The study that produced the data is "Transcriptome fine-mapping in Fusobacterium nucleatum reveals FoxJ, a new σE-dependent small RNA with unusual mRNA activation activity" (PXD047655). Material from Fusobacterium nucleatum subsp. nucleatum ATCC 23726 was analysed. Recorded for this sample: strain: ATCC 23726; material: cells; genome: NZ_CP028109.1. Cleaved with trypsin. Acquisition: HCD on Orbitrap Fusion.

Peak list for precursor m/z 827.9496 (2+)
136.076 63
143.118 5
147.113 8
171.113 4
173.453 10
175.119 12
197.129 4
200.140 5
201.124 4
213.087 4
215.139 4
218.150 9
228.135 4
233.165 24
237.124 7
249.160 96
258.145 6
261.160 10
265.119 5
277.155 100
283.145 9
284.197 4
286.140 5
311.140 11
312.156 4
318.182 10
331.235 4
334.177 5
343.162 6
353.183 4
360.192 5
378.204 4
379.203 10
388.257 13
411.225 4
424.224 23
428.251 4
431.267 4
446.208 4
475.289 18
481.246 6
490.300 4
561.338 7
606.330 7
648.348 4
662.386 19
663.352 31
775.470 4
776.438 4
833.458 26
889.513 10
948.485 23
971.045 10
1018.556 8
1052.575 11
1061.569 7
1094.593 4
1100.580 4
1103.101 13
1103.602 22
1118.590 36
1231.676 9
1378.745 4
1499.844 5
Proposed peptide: IYFIGIN[Deamidated]GIGMSGLAK
Conf.: very strong, 99%
Intensity explained: 74%; Bond coverage: 14 of 15; Source protein: UDP-N-acetylmuramate--L-alanine ligase (murC, Q8RDQ2); Location: 12-27; Neutral mass: 1653.885 Da; Order not shown by the fragments: I1-Y2
Annotation:
136.076: imm(Y)
143.118: int. IG-28
147.113: y1
171.113: int. IG
200.140: y2-18
201.124: y2-17
218.150: y2
228.135: int. GIG
233.165: int. FI-28
249.160: a2
258.145: int. SGL
261.160: int. FI
277.155: b2
283.145: int. YF-28
284.197: int. IGI
286.140: int. GIN[Deamidated]
311.140: int. YF
318.182: int. FIG
331.235: y3
343.162: int. GIN[Deamidated]G
388.257: y4
424.224: b3
431.267: int. FIGI
475.289: y5
481.246: int. YFIG
606.330: y6
663.352: y7
776.438: y8
833.458: y9
948.485: y10
1061.569: y11
1100.580: y12-18
1118.590: y12
1231.676: y13
1378.745: y14